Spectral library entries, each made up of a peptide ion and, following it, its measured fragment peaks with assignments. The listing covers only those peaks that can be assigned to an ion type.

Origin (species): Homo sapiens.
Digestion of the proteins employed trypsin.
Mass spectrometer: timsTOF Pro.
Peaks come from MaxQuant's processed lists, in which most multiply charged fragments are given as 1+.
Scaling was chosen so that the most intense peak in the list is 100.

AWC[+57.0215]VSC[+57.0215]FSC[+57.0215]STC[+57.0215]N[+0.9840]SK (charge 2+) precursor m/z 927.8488
pic 258.120 / 18 <b2>
pic 331.157 / 8 <y3-H2O>
pic 335.101 / 7 <int SC[+57.0215]S>
pic 349.172 / 35 <y3>
pic 418.154 / 100 <b3>
pic 429.156 / 22 <y7²⁺>
pic 446.187 / 17 <int WC[+57.0215]V>
pic 464.162 / 8 <y8-NH3²⁺>
pic 482.169 / 14 <int SC[+57.0215]FS>
pic 509.203 / 18 <y4>
pic 517.229 / 37 <b4>
pic 586.247 / 50 <b5-H2O>
pic 604.252 / 14 <b5>
pic 610.251 / 11 <y5>
pic 697.283 / 17 <y6>
pic 710.271 / 14 <y12-H2O²⁺>
pic 719.271 / 9 <y12²⁺>
pic 944.344 / 44 <y8>
pic 1091.423 / 28 <y9>
pic 1251.448 / 28 <y10>
pic 1338.480 / 64 <y11>
pic 1597.578 / 64 <y13>
pic 1854.705 / 35 <precursor>
Posterior probability: 0.95

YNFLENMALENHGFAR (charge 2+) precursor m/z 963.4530
pic 250.119 / 16 <a2>
pic 278.111 / 13 <b2>
pic 425.173 / 9 <b3>
pic 450.244 / 28 <y4>
pic 587.311 / 16 <y5>
pic 701.346 / 29 <y6>
pic 781.339 / 11 <b6>
pic 943.465 / 21 <y8>
pic 1014.503 / 27 <y9>
pic 1096.514 / 14 <b9>
pic 1259.595 / 52 <y11>
pic 1925.897 / 100 <precursor>
Posterior probability: 0.99

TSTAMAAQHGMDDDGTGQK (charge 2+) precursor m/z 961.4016
pic 343.158 / 2 <b4-H2O>
pic 361.170 / 2 <b4>
pic 416.216 / 1 <y4-NH3>
pic 474.200 / 3 <b5-H2O>
pic 490.261 / 3 <y5>
pic 563.249 / 2 <b6>
pic 605.293 / 3 <y6>
pic 616.281 / 1 <b7-H2O>
pic 634.288 / 1 <b7>
pic 720.315 / 3 <y7>
pic 762.344 / 1 <b8>
pic 1023.411 / 4 <y10>
pic 1160.472 / 4 <y11>
pic 1317.534 / 1 <b13>
pic 1359.564 / 2 <y13>
pic 1632.693 / 2 <y16>
pic 1921.810 / 100 <precursor>
Posterior probability: 0.99